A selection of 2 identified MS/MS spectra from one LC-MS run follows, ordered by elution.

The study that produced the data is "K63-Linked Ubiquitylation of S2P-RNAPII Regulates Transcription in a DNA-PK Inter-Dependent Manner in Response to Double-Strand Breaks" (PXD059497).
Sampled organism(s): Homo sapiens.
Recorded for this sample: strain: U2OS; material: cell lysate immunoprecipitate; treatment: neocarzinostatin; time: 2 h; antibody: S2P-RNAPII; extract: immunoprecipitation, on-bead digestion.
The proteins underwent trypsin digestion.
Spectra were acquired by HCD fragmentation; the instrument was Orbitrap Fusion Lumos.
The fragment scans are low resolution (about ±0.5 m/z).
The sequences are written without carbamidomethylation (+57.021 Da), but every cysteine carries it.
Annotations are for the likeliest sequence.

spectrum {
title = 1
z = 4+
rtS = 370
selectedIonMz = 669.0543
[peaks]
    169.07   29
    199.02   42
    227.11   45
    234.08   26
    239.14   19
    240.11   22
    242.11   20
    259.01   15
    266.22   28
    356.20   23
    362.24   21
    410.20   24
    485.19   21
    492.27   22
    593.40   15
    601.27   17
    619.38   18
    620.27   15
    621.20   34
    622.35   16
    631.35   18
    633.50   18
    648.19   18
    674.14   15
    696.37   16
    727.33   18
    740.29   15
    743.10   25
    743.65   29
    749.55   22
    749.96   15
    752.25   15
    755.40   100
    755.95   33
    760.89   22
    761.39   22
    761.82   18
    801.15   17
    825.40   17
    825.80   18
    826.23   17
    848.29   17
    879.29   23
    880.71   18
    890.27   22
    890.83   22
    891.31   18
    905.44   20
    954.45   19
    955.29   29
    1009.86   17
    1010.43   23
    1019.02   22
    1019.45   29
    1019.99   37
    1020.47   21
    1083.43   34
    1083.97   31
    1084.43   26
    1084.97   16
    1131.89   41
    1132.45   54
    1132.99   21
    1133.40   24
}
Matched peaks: 234.08 [y_2]; 242.11 [b_3]; 362.24 [y_3]; 410.20 [b_5]; 601.27 [y_5-18]; 619.38 [y_5]; 696.37 [y_12^2+]; 755.40 [y_19^3+]; 760.89 [y_13^2+]; 825.80 [y_14^2+]; 890.27 [y_15^2+]; 954.45 [y_16^2+]; 1083.43 [y_18^2+]; 1132.45 [y_19^2+]
Top candidate: SGPPAPEEEEEEERQSGNTEQKSK via the M+1 peak
How sure: very strong, 99%
Also possible: n/a
Chemical formula: C107H170N32O48
Protein: Sister chromatid cohesion protein PDS5 homolog B (PDS5B, Q9NTI5)
Position in protein: 1319-1342
Neutral mass: 2672.188 Da (M+1 peak)

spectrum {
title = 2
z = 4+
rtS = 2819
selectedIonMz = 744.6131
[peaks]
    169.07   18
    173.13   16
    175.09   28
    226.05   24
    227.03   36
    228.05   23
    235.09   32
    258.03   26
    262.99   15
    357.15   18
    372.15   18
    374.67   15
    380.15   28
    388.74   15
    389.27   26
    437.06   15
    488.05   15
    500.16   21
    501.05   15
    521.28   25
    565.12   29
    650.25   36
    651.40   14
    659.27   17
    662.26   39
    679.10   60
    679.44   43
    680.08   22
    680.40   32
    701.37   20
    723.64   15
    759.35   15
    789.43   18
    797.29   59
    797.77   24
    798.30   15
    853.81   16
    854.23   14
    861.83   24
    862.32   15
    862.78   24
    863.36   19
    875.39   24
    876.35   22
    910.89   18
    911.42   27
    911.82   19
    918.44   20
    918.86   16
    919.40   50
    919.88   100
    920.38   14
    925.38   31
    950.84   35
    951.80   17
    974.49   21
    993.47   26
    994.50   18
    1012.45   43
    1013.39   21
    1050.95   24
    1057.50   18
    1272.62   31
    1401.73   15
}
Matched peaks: 175.09 [y_1]; 372.15 [y_3-18]; 380.15 [b_3]; 388.74 [b_7^2+]; 437.06 [b_4]; 521.28 [y_4]; 565.12 [b_5]; 650.25 [y_5]; 651.40 [y_5 iso1]; 662.26 [b_6-17]; 679.44 [b_6]; 759.35 [b_7-17]; 797.29 [y_6]; 875.39 [b_8]; 911.42 [y_23^3+]; 925.38 [y_7]; 950.84 [y_15^2+]; 974.49 [b_9]; 1012.45 [y_8]; 1013.39 [y_8 iso1]; 1050.95 [y_17^2+]; 1057.50 [b_10-18]; 1272.62 [y_10]
Top candidate: ELHGQNPVVTPCNKQFLSQFEMQSR via the M+1 peak
How sure: strong, 95%
Also possible: n/a
Chemical formula: C128H200N38O40S2
Protein: Cleavage and polyadenylation specificity factor subunit 6 (CPSF6, Q16630)
Position in protein: 148-172
Neutral mass: 2974.423 Da (M+1 peak)